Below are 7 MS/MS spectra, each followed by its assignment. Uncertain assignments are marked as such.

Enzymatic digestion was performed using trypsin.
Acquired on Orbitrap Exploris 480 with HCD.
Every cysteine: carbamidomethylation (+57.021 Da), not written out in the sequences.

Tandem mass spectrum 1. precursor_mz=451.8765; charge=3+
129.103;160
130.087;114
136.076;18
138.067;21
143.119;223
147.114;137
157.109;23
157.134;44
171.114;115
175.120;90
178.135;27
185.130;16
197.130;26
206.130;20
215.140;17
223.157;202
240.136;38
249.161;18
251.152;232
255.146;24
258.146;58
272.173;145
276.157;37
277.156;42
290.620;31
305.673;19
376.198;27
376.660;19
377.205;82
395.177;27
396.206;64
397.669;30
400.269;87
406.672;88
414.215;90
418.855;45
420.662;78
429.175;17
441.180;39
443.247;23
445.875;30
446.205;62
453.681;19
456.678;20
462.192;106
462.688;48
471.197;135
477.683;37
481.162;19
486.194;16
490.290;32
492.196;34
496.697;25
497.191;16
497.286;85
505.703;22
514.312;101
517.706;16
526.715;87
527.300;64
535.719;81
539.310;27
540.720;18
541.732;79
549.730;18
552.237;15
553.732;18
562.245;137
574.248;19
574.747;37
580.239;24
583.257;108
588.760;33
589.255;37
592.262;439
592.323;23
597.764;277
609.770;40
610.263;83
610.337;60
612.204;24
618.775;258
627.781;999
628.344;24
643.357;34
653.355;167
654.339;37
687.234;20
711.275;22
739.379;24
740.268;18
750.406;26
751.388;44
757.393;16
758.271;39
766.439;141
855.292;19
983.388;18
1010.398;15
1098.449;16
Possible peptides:
1. VALEEMENKPR and a calcium ion in place of two protons (+37.947 Da), position not fixed by the fragments | 0.90
Fragment ions: y1 +R (175.120), y2 +P (272.173), y3 +K (400.269), y4 +N (514.312), y5 +E (643.357), y7^2+ +E[Cation:Ca]M (471.197), y8^2+ +E (535.719), y9^2+ +L (592.262), y9^3+ (395.177), y10^2+ +A (627.781), y10^3+ (418.855), b2 +VA (171.114), b6 (711.275), b9^2+ +ENK (541.732), y1-H2O (157.109), y2-NH3 (255.146), y4-NH3 (497.286), y7-H2O^2+ (462.192), y7-NH3^2+ (462.688), y8-H2O^2+ (526.715), y9-H2O^2+ (583.257), y10-H2O^2+ (618.775), a2 (143.119), precursor-H2O^3+ (445.875), precursor-NH3^3+ (446.205), internal AL-CO (157.134), internal AL (185.130), internal ALEE[Cation:Ca] (481.162)

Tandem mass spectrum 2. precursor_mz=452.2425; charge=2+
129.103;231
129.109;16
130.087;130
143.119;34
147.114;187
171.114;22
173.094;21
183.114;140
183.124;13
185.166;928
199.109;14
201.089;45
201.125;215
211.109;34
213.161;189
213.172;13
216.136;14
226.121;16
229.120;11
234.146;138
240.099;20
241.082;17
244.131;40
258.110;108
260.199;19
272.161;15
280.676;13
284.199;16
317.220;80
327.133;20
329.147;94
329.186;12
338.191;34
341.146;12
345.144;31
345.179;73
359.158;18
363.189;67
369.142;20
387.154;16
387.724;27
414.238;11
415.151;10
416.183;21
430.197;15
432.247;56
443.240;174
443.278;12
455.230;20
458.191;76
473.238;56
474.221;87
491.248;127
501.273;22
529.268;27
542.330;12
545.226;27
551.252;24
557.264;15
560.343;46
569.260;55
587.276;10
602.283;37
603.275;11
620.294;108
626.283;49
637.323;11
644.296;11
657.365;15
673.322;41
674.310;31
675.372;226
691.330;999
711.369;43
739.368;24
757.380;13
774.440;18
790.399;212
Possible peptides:
1. LVAEQESK | 0.99
Modifications: none
Error: -0.5 ppm
Fragment ions: y1 +K (147.114), y2 +S (234.146), y3 +E (363.189), y4 +Q (491.248), y5 +E (620.294), y6 +A (691.330), y7 +V (790.399), b2 +LV (213.161), b3 +A (284.199), b7 (757.380), y1-H2O (129.103), y1-NH3 (130.087), y2-H2O (216.136), y3-H2O (345.179), y4-H2O (473.238), y4-NH3 (474.221), y5-H2O (602.283), y6-H2O (673.322), y6-NH3 (674.310), b7-H2O (739.368), a2 (185.166), precursor-H2O^2+ (443.240), internal VA-CO (143.119), internal VA (171.114), internal AE-CO (173.094), internal AE (201.089), internal EQ-H2O (240.099), internal EQ (258.110), internal QES-H2O (327.133), internal AEQ (329.147), internal QES (345.144), internal EQE-H2O (369.142), internal EQE (387.154), internal AEQE (458.191)
Further peaks fit a co-eluting peptide: EVDKDGLK, 2+, precursor 452.24. Ions: b2 (229.120), y2 (260.199), y3 (317.220), y4 (432.247), y5 (560.343), b6 (644.296), y6 (675.372), y7 (774.440)

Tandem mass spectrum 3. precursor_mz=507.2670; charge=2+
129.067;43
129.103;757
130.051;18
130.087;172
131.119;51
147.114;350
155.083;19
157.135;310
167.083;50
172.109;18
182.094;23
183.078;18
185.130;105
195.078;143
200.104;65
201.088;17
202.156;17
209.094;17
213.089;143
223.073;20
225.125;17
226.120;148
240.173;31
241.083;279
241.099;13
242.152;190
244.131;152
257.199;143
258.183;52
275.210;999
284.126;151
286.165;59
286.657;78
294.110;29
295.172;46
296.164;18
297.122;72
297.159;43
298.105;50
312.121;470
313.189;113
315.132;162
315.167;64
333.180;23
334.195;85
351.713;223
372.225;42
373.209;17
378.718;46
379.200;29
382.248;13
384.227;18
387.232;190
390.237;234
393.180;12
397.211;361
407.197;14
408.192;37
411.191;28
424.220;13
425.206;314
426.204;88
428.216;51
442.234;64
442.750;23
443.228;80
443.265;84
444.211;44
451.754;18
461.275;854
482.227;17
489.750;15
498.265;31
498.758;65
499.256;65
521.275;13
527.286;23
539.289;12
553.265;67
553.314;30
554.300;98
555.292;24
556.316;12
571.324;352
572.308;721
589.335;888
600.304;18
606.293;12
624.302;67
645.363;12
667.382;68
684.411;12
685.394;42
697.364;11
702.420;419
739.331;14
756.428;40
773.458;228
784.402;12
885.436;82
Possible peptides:
1. EE[Dehydrated]ALQADKK | 0.45
2. E[Dehydrated]EALQADKK | 0.40
Fragment ions for the leading candidate: y1 +K (147.114), y2 +K (275.210), y3 +D (390.237), y4 +A (461.275), y5 +Q (589.335), y5^2+ (295.172), y6 +L (702.420), y6^2+ (351.713), y7 +A (773.458), y7^2+ (387.232), y8^2+ +E[Dehydrated] (442.750), b2 +EE[Dehydrated] (241.083), b3 +A (312.121), b4 +L (425.206), b5 +Q (553.265), b6 +A (624.302), b7 +D (739.331), y1-H2O (129.103), y1-NH3 (130.087), y2-H2O (257.199), y2-NH3 (258.183), y3-H2O (372.225), y3-NH3 (373.209), y4-H2O (443.265), y5-H2O (571.324), y5-NH3 (572.308), y5-H2O^2+ (286.165), y5-NH3^2+ (286.657), y6-H2O (684.411), y6-NH3 (685.394), y7-NH3 (756.428), y7-NH3^2+ (378.718), b2-H2O (223.073), b3-H2O (294.110), b4-H2O (407.197), b6-H2O (606.293), a2 (213.089), a3 (284.126), a4 (397.211), precursor-H2O^2+ (498.265), precursor-NH3^2+ (498.758), internal E[Dehydrated]A-CO (155.083), internal AL-CO (157.135), internal QA-CO (172.109), internal E[Dehydrated]A (183.078), internal AL (185.130), internal QA (200.104), internal LQ (242.152), internal DK (244.131), internal E[Dehydrated]AL (296.164), internal ALQ (313.189), internal QAD (315.132), internal ADK (315.167), internal ALQA (384.227), internal E[Dehydrated]ALQ (424.220), internal LQAD (428.216), internal QADK (443.228), precursor-NH3^2+ isotope (499.256)

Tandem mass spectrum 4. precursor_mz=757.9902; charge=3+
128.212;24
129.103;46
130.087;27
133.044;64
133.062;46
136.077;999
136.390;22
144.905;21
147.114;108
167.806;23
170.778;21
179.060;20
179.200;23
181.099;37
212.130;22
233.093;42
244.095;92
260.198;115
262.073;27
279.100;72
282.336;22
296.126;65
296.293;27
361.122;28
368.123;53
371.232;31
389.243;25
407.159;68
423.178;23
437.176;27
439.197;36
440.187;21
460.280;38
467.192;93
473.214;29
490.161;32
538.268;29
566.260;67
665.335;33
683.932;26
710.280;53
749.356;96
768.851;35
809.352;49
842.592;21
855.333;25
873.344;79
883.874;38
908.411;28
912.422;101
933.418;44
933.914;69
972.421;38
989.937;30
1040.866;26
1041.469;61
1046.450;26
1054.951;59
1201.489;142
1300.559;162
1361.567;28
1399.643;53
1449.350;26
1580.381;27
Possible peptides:
1. YN[Deamidated]QVDDHVVCEYCEAEIK | 0.98
Modifications: deamidation on N2
Error: +1.2 ppm
Fragment ions: y1 +K (147.114), y2 +I (260.198), y3 +E (389.243), y4 +A (460.280), y6 +CE (749.356), y7 +Y (912.422), y8 +E (1041.469), y9 +C (1201.489), y10 +V (1300.559), y11 +V (1399.643), y12^2+ +H (768.851), y14^2+ +DD (883.874), y15^2+ +V (933.418), y17^2+ +N[Deamidated]Q (1054.951), b2 +YN[Deamidated] (279.100), b3 +Q (407.159), b7 (873.344), b7^2+ (437.176), b8 +V (972.421), y1-H2O (129.103), y1-NH3 (130.087), y3-H2O (371.232), y17-NH3^2+ (1046.450), b2-NH3 (262.073), b7-H2O (855.333), internal N[Deamidated]Q (244.095), internal CEA (361.122), internal DDH (368.123), internal VDDH (467.192), imm(C(cam)) (133.044), imm(Y) (136.077), y15^2+ isotope (933.914)

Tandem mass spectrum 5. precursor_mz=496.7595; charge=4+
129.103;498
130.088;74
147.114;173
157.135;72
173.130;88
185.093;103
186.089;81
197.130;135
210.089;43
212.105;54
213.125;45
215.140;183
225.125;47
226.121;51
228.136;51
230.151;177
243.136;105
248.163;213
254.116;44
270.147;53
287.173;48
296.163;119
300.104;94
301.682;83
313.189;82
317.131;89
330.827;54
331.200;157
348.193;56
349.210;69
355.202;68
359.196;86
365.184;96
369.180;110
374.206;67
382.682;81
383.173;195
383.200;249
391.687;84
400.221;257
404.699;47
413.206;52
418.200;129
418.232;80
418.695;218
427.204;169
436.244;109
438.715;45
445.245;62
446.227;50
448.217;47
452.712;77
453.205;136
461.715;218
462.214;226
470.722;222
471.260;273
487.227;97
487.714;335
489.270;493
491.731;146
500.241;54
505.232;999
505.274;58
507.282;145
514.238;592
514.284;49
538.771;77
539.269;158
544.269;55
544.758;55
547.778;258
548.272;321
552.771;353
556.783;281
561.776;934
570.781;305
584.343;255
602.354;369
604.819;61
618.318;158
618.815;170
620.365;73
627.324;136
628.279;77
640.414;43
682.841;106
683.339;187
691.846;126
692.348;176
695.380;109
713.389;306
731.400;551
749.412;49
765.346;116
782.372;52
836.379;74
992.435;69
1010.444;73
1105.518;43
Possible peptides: no peptide assigned

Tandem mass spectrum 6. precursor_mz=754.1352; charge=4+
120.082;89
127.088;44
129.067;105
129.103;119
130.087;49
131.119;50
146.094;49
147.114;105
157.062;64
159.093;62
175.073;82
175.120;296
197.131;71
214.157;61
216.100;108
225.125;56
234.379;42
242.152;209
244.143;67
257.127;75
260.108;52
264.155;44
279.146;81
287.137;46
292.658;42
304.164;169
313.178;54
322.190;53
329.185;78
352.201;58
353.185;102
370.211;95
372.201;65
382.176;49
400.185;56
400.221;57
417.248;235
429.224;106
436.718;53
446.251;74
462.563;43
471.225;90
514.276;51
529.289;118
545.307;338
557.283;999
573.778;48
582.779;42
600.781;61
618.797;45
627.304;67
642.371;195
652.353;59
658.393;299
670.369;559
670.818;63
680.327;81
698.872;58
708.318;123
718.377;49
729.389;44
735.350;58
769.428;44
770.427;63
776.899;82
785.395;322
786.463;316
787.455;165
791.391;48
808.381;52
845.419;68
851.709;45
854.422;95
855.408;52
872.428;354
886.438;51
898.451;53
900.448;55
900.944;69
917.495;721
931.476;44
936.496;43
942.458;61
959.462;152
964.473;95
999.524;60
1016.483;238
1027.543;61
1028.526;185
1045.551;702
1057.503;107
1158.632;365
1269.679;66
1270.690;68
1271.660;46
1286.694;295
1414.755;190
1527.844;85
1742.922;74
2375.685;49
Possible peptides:
1. RSAGGQLN[Deamidated]SSGPSASQLQQLQMQLQLER | 0.99
Modifications: deamidation on N8
Error: +2.3 ppm
Fragment ions: y1 +R (175.120), y2 +E (304.164), y3 +L (417.248), y4 +Q (545.307), y5 +L (658.393), y7 +MQ (917.495), y8 +Q (1045.551), y9 +L (1158.632), y10 +Q (1286.694), y11 +Q (1414.755), y12 +L (1527.844), y14 +SQ (1742.922), y17^2+ +PSA (999.524), b2 +RS (244.143), b4 +AG (372.201), b5 +G (429.224), b6 +Q (557.283), b6^2+ (279.146), b7 +L (670.369), b8 +N[Deamidated] (785.395), b9 +S (872.428), b9^2+ (436.718), b10 +S (959.462), b11 +G (1016.483), b13^2+ +PS (600.781), y2-NH3 (287.137), y3-NH3 (400.221), y4-H2O^2+ (264.155), y6-NH3 (769.428), y8-H2O (1027.543), y8-NH3 (1028.526), y8-H2O^2+ (514.276), y10-NH3 (1269.679), y11-H2O^2+ (698.872), b7-H2O (652.353), b9-H2O (854.422), b9-NH3 (855.408), b10-H2O^2+ (471.225), b14-H2O^2+ (627.304), b15-H2O^2+ (670.818), b17-H2O^2+ (791.391), a6 (529.289), a7 (642.371), internal AG (129.067), internal SS-H2O (157.062), internal SS (175.073), internal QL-CO (214.157), internal SQ (216.100), internal QL (242.152), internal QQ (257.127), internal QM (260.108), internal SQL (329.185), internal QLQ (370.211), y10-NH3 isotope (1270.690)

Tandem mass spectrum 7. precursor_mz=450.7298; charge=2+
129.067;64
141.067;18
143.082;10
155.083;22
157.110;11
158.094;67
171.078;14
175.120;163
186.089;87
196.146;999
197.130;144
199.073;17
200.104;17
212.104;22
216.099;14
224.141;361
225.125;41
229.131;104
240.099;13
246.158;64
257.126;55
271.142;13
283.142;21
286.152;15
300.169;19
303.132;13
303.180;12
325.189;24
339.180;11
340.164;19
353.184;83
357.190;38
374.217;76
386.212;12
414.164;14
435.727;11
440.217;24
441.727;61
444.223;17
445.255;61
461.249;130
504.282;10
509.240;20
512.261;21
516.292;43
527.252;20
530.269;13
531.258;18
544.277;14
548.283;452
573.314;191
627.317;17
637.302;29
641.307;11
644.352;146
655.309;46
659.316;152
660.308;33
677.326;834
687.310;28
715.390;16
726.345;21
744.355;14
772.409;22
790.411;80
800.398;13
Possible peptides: none found